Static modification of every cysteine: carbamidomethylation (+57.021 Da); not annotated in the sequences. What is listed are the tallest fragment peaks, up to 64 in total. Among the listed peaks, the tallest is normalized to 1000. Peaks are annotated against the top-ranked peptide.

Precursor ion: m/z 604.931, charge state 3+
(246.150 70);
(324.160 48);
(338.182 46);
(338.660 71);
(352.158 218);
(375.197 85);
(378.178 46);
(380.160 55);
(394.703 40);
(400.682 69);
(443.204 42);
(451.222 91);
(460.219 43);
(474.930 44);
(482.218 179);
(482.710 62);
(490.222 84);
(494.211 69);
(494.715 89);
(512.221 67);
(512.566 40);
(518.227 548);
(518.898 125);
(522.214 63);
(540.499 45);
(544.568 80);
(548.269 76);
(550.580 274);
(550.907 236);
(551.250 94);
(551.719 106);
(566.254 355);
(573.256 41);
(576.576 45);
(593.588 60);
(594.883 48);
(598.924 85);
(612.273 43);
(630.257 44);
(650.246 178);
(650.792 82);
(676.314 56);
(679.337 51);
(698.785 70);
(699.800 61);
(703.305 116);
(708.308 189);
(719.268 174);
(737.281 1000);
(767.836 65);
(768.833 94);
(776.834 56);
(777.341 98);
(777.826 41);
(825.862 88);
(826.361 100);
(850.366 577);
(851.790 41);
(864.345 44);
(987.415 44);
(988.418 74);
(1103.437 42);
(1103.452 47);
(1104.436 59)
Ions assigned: y2 +AR 246.150, y3 +E 375.197, y4 +D 490.222, y5 +C 650.246, y6 +S 737.281, y7 +L 850.366, y8 +H 987.415, y8^2 494.211, y9^2 +N[+0.9840] 551.719, y11^2 +VV 650.792, y12^2 +D 708.308, y13^2 +H 776.834, y13^3 518.227, y14^3 +P 550.580, b5 612.273, b7 +VN[+0.9840] 826.361, b8^2 +H 482.218, y6-18 719.268, y12-17^2 699.800, y13-18^2 767.836, b3-18 380.160, b10-18^2 573.256, precursor-18^3 598.924, HDV internal 352.158, HDVV internal 451.222, y13^2 M+1 777.341
Best candidate: YPHDVVN[+0.9840]HLSCDEAR 98%
Elemental formula: C76H113N23O27S; Share of listed intensity explained: 62%; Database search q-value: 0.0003; Precursor neutral mass: 1811.771 Da

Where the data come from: Sample conditions: organism: Macaca fascicularis; material: sperm. Proteins were digested with trypsin. The experiment used timsTOF Pro as its mass spectrometer.